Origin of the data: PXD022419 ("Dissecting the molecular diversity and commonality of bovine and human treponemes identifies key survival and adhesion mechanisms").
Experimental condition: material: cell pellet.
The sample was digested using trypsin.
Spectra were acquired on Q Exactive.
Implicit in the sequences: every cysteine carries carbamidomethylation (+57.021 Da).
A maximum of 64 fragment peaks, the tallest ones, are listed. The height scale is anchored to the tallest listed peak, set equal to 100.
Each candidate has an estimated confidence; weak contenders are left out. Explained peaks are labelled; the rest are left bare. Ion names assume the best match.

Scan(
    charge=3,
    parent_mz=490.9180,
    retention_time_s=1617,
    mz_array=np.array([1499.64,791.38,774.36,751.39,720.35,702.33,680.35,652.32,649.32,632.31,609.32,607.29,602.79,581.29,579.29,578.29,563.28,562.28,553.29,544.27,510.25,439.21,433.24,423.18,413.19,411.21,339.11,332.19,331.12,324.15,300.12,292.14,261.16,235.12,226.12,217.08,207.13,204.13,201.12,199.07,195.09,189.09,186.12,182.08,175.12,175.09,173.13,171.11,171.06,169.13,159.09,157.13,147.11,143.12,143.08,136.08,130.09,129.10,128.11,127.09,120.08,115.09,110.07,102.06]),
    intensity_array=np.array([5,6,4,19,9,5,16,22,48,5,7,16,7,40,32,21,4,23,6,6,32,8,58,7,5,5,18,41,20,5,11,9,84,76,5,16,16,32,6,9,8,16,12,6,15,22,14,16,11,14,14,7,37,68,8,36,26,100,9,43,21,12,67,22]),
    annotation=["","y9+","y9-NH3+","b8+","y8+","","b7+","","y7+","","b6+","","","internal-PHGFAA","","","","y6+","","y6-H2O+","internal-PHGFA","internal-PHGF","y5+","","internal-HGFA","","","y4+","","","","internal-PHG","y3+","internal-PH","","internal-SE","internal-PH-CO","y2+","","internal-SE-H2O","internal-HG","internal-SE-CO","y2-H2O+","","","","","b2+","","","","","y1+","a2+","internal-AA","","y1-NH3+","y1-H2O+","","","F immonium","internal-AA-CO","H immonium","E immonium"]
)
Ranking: {"AVPHGFAAASETAGGK": "99%"}
Mods: none
Share of listed intensity explained: 72%
Cleavages seen: 11 of 15
Protein: RNA helicase (HMPREF9195_00390, A0AA87NS08)
Residues: 673-688
Measured neutral mass: 1469.732 Da
Residues the ladder does not order: A1-V2, P3-F6